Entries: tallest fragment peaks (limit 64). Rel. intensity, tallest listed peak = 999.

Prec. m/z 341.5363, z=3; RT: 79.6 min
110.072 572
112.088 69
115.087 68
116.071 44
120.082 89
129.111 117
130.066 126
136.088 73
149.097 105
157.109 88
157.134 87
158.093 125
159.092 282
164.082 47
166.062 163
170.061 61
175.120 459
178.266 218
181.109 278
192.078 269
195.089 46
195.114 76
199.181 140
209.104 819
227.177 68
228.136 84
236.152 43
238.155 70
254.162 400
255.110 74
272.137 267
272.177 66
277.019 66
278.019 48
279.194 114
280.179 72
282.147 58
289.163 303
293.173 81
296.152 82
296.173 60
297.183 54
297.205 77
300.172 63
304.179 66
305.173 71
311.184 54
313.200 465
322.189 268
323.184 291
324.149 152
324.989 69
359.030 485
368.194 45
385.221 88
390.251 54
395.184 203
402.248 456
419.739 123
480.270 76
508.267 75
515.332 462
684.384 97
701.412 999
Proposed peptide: LAHWLLNR, 0.99
PTMs: none | Calculated monoisotopic mass: 1021.5821 Da | Mass error: +4.8 ppm | Bond coverage: 6 of 7 | From protein: Serine acetyltransferase (cysE1, Q2K8Z7) | Protein positions: 129-136 | Species: Rhizobium etli | Precursor neutral mass: 1021.587 Da
Annotated peaks:
- 110.07: immonium H
- 112.09: immonium R-NH3
- 157.11: y1-H2O
- 157.13: a2
- 158.09: y1-NH3
- 159.09: immonium W
- 175.12: y1
- 181.11: internal AH-CO
- 199.18: internal LL-CO
- 209.10: internal AH
- 227.18: internal LL
- 228.14: internal LN
- 272.14: y2-NH3
- 272.18: internal WL-CO
- 289.16: y2
- 296.15: internal HW-CO
- 300.17: internal WL
- 304.18: b3-H2O
- 311.18: b5++
- 322.19: b3
- 324.15: internal HW
- 385.22: y3-NH3
- 395.18: internal AHW
- 402.25: y3
- 419.74: y6++
- 480.27: a4
- 508.27: b4
- 515.33: y4
- 684.38: y5-NH3
- 701.41: y5

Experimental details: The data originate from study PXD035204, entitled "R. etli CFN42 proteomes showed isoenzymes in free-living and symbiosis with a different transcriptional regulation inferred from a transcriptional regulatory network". The origin of the sample is Rhizobium etli CFN 42. Proteins were cut into peptides with trypsin. MS instrument: LTQ | fragmentation: HCD.